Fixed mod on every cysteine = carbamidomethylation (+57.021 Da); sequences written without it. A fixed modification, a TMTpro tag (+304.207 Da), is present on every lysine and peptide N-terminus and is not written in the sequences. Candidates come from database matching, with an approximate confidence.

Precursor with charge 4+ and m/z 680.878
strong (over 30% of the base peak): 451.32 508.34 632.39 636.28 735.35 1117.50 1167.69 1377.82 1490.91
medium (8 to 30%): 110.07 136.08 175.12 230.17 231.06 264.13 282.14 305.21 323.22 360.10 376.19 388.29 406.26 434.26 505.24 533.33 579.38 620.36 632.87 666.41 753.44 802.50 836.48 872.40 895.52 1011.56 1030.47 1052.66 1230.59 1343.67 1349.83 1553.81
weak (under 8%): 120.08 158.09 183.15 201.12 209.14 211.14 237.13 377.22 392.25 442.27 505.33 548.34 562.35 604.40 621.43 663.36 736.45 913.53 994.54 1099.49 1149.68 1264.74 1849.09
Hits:
1) SLDKDPLLLSGTHVMEGSGR [99%]
Modifications: only the fixed ones
Organism: Mus musculus
Precursor neutral mass: 2719.483 Da
Order not shown by the fragments: G11-T12, G17-G19
Peak labels:
mz,ion
1167.69,b_5
1377.82,b_7
636.28,y_6
1117.50,y_11
735.35,y_7
1490.91,b_8
110.07,Imm-H
1230.59,y_12
872.40,y_8
376.19,y_4
1030.47,y_10
305.21,cleaved tag
1553.81,y_15
1052.66,b_4
1343.67,y_13
1349.83,a_7
505.24,y_5
632.87,b_6++
175.12,y_1
802.50,b_9++
620.36,b_3
183.15,int. PL-CO
1264.74,b_6
548.34,int. DK
505.33,b_2
201.12,int. LS
663.36,int. DKD
1149.68,b_5-H2O
392.25,b_1
211.14,int. PL
209.14,int. HV-CO
1849.09,b_12
237.13,int. HV
1099.49,y_11-H2O
158.09,y_1-NH3

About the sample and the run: The sample was taken from Mus musculus. The study asks whether the phosphatases Phlpp1 and Phlpp2 regulate endochondral ossification and how their loss changes chondrocyte signaling. Chondrocytes from wild type, Phlpp1-/-, Phlpp2-/- and Phlpp1/2 double knockout mice were profiled by TMTpro-multiplexed total and phospho-proteomics, alongside transcriptomics. Sample conditions: material: chondrocytes; extract: total protein (unenriched); fraction: 08. Protein digestion was performed with trypsin. MS/MS acquired on Orbitrap Fusion Lumos.